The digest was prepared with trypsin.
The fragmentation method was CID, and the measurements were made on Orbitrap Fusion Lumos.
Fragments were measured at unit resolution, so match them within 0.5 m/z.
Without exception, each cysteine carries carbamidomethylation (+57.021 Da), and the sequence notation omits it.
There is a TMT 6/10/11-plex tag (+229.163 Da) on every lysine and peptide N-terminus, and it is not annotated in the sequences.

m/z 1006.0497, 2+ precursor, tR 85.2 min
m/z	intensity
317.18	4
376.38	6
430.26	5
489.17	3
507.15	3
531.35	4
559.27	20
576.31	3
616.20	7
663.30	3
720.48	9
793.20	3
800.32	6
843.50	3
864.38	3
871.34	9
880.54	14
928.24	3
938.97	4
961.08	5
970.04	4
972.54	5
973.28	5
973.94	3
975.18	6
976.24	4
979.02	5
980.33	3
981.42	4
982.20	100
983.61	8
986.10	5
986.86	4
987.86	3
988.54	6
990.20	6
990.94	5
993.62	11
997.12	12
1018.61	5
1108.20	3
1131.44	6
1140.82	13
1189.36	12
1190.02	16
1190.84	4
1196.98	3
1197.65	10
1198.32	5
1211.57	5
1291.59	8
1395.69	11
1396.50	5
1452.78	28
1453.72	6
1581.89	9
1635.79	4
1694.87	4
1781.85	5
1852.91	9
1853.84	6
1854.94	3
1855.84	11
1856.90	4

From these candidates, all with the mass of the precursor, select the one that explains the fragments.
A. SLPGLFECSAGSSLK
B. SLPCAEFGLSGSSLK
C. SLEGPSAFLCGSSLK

SLEGPSAFLCGSSLK, option C. Ion matches (b and y): 12 for A, 11 for B and 23 for C.

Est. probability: 99%
Explained peaks: 317.18: b1; 376.38: y1; 430.26: b2; 489.17: y2; 531.35: a3; 559.27: b3; 576.31: y3; 616.20: b4; 663.30: y4; 720.48: y5; 800.32: b6; 843.50: a7; 871.34: b7; 880.54: y6; 993.62: y7; 997.12: prec-H2O++; 1018.61: b8; 1131.44: b9; 1140.82: y8; 1211.57: y9; 1291.59: b10; 1395.69: y11; 1396.50: y11 iso1; 1452.78: y12; 1453.72: y12 iso1; 1581.89: y13; 1635.79: b14; 1694.87: y14